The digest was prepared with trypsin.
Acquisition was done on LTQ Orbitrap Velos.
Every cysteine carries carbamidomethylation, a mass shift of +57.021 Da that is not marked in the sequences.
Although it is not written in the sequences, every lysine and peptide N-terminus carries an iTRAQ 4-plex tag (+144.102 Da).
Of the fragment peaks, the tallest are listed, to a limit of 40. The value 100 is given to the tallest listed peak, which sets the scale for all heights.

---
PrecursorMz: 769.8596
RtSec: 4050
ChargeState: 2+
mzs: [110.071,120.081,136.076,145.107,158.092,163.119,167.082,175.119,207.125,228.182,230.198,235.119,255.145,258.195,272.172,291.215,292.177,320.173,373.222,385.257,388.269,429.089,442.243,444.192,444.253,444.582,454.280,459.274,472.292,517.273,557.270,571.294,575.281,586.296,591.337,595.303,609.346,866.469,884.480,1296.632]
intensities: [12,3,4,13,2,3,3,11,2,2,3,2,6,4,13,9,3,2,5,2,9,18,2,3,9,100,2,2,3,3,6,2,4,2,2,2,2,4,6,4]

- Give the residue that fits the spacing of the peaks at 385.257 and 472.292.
  The spacing of 87.035 matches serine (S), whose residue mass is 87.032.

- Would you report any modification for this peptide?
  Yes. Reportable: phosphorylation on S3.

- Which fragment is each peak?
  y1 175.119; y2 272.172; y3 385.257; y4 472.292; y5 609.346; y8 884.480; b1 258.195; b2 373.222; y1-17 158.092; y2-17 255.145; y4-18 454.280; y5-18 591.337; y8-18 866.469; b3-98 442.243; b4-98 557.270; a1 230.198; H immonium 110.071; F immonium 120.081; whole tag 145.107

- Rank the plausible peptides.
  LDS(+79.97)DAGFHSLPR (prob. 90%); alternatively LDSDAGFHS(+79.97)LPR (prob. 5%)
The fragments leave the site open.

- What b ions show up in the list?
  b1 and b2.

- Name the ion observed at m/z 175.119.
  The peak at m/z 175.119 is the ion y1, which here means the last residue (R), charge 1+.